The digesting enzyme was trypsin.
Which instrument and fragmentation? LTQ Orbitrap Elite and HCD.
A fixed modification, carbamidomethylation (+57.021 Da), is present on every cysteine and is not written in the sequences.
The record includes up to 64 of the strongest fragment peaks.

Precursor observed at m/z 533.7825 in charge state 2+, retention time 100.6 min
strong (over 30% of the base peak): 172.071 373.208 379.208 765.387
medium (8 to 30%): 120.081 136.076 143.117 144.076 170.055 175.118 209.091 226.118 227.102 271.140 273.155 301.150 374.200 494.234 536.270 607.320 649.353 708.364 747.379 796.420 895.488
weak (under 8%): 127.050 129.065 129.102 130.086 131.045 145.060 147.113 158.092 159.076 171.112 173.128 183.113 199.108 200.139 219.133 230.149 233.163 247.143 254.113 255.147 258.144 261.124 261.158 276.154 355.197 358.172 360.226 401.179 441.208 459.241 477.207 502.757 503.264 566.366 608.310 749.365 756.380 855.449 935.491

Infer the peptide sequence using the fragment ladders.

The precursor m/z of 533.7825 at charge 2+ translates to a neutral mass of 1065.550 Da.

y ladder as read from the C-terminus, with water plus a proton (19.018) as the base:
y1 147.113: +128.095 = K
y2 276.154: +129.041 = E
y3 373.208: +97.054 = P
y4 536.270: +163.062 = Y
y5 649.353: +113.083 = L/I
y6 796.420: +147.067 = F
y7 895.488: +99.068 = V
Final y -> MH+: 171.07 = possibly G + N (order not shown)

b ladder as read from the N-terminus, with a proton (1.007) as the base:
b? 172.071: +171.064 = possibly G + N (order not shown)
b? 271.140: +99.069 = V

Result: <171.064>VFLYPEK, incomplete where a mass is shown. I and L are not distinguished.

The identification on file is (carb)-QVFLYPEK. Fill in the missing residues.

Gap 171.064 -> (carb)-Q (171.064)
Whole peptide: calculated 1065.549 Da, measured 1065.550.

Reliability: 90%
Identified fragments: 120.081 imm(F) | 129.102 y(1)-H2O | 130.086 y(1)-NH3 | 136.076 imm(Y) | 144.076 a(1) | 147.113 y(1) | 172.071 b(1) | 254.113 b(2)-NH3 | 258.144 y(2)-H2O | 271.140 b(2) | 276.154 y(2) | 355.197 y(3)-H2O | 360.226 int. VFL | 373.208 y(3) | 401.179 b(3)-NH3 | 536.270 y(4) | 649.353 y(5) | 796.420 y(6) | 895.488 y(7)